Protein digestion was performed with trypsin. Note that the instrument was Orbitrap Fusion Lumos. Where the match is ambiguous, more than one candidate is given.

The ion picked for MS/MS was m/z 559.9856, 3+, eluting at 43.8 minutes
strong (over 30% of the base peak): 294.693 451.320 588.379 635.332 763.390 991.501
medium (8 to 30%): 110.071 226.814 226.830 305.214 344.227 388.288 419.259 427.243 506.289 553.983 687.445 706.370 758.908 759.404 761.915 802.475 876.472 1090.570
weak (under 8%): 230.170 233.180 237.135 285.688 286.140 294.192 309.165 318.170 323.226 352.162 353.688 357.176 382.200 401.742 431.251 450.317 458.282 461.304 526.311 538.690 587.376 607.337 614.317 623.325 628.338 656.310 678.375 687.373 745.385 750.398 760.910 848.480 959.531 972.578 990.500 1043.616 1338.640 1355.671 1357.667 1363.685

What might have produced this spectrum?
[+304.2071]-NSEAGIDVHK[+304.2071]
P(correct): 99%
Close rivals: n/a

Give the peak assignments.
y1 451.320, y2²⁺ 294.693, b7 991.501, b5 763.390, y2 588.379, b3 635.332, immonium H 110.071, b4 706.370, y4 802.475, y3²⁺ 344.227, b8 1090.570, y3 687.445, b1 419.259, b2 506.289, cleaved tag 305.214, b6 876.472, parent-H2O³⁺ 553.983, y4²⁺ 401.742, a3 607.337, internal GID 286.140, b5-H2O 745.385, y7 1043.616, a6 848.480, internal VH 237.135, y6 972.578, y5²⁺ 458.282, internal AGID 357.176, b9²⁺ 614.317, internal DVH 352.162, a4 678.375

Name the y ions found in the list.
y1, y2, y3, y4, y5, y6 and y7.